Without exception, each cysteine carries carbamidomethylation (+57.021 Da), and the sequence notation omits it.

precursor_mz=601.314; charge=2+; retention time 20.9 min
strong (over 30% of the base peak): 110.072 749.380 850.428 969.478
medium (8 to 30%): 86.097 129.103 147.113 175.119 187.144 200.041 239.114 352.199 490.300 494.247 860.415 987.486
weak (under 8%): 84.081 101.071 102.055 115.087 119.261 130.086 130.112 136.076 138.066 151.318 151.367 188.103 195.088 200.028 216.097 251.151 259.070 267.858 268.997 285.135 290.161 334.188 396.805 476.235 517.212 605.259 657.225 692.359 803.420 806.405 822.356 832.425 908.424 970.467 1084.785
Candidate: TLHTGSDTTLR (99%)
Modifications: none | Calculated mass: 1200.6099 Da | Matched intensity: 80% | Backbone bonds with an ion: 6 of 10 | Measured neutral mass: 1200.613 Da | Stretches of unproven order: T1-L2, S6-D7, T8-L10
Annotation:
  850.43 y8
  110.07 immonium H
  969.48 y9-H2O
  749.38 y7
  187.14 a2
  494.25 y9++
  490.30 y4
  987.49 y9
  239.11 internal HT
  352.20 b3
  86.10 immonium L/I
  175.12 y1
  334.19 b3-H2O
  692.36 y6
  251.15 internal LH
  832.43 y8-H2O
  970.47 y9-NH3

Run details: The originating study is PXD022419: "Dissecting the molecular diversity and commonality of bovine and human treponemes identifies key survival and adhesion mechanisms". Experimental condition: organism: Treponema phagedenis; material: cell pellet. Digestion: trypsin. The mass spectrometer was Q Exactive.